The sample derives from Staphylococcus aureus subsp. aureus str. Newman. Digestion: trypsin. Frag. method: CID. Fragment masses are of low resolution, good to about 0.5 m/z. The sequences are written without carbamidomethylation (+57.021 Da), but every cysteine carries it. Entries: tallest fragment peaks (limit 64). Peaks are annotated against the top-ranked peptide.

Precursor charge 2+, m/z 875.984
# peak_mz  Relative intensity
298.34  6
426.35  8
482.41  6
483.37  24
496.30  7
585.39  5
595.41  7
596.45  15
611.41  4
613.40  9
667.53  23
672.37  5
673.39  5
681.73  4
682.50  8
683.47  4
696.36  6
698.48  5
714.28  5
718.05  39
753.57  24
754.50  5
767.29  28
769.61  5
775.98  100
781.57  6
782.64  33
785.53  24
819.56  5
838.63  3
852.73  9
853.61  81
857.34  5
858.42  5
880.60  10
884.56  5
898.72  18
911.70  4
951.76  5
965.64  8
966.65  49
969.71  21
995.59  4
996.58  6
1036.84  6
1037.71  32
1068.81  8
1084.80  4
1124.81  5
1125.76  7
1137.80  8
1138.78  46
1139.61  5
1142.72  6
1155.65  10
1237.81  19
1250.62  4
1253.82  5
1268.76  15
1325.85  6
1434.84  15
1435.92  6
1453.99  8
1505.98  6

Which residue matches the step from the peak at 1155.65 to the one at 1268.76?
The gap amounts to 113.11; the matching residue is leucine or isoleucine (L/I) at residue mass 113.08.

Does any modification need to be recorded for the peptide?
Yes, this peptide carries a heavy SILAC label on R17.

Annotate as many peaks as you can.
- 426.35: y3
- 483.37: y4
- 496.30: b5-H2O
- 585.39: a6
- 595.41: b6-H2O
- 596.45: y5
- 613.40: b6
- 667.53: y6
- 696.36: b7-H2O
- 767.29: y15-H2O 2+
- 775.98: y15 2+
- 782.64: y7
- 785.53: b8
- 819.56: y16 2+
- 853.61: y8
- 880.60: b9-H2O
- 898.72: b9
- 951.76: b10-H2O
- 966.65: y9
- 969.71: b10
- 1037.71: y10
- 1084.80: b11
- 1137.80: b12-H2O
- 1138.78: y11
- 1139.61: y11 isotope
- 1155.65: b12
- 1237.81: y12
- 1268.76: b13
- 1325.85: b14

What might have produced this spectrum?
LSPSEVTAIADALGQLR(+10)
Estimated probability: 99%

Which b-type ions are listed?
b6, b8, b9, b10, b11, b12, b13 and b14.

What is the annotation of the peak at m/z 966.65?
m/z: 966.65 | Ion: y9 | Description: the last 9 residues (IADALGQLR), charge 1+